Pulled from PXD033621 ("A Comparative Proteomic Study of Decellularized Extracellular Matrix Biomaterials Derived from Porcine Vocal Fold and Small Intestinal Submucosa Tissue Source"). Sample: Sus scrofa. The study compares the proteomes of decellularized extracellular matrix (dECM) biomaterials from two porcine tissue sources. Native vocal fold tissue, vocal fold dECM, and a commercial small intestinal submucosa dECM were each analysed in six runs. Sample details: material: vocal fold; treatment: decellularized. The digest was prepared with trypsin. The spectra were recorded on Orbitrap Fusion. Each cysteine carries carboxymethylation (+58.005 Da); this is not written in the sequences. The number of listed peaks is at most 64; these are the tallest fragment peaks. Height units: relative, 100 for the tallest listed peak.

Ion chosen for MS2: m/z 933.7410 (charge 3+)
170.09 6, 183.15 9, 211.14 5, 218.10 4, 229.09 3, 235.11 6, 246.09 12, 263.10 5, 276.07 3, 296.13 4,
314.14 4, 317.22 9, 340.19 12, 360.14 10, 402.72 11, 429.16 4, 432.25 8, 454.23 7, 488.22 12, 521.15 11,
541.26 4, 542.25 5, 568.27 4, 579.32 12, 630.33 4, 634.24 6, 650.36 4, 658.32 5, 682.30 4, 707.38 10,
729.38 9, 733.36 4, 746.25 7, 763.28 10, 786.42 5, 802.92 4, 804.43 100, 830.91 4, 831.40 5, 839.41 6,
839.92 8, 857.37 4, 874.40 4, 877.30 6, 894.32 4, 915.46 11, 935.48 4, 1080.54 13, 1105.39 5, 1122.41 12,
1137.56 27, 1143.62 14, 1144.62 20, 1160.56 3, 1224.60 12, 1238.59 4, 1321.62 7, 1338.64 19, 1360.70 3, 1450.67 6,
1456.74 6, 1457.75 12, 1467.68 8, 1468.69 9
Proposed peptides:
#1 NMNCIEMGGNPLENSGFEPGAFDGLK, probability 0.99
PTMs: only the fixed ones | Elemental formula: C118H179N31O42S3 | Share of listed intensity explained: 74% | Bond coverage: 18 of 25 | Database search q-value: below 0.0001 | Neutral mass: 2798.201 Da | Order taken from the database: N1-M2, G8-N10, P11-L12, F17-E18, G24-K26
Annotated peaks:
mz,ion
183.15,internal PL-CO
211.14,internal PL
218.10,a2
229.09,internal GGN
235.11,internal FD-CO
246.09,b2
263.10,internal FD
276.07,internal NC
317.22,y3
340.19,internal PLE
360.14,b3
402.72,y8++
432.25,y4
454.23,internal NPLE
488.22,internal PGAFD
521.15,b4
541.26,internal PLENS
579.32,y5
634.24,b5
650.36,y6
707.38,y7
746.25,b6-NH3
763.28,b6
786.42,y8-H2O
804.43,y8
839.41,y16++
839.92,y16++ isotope
894.32,b7
915.46,y9-H2O
1080.54,y10
1105.39,b10-NH3
1122.41,b10
1137.56,y11
1224.60,y12
1321.62,y13-NH3
1338.64,y13
1467.68,y14
1468.69,y14 isotope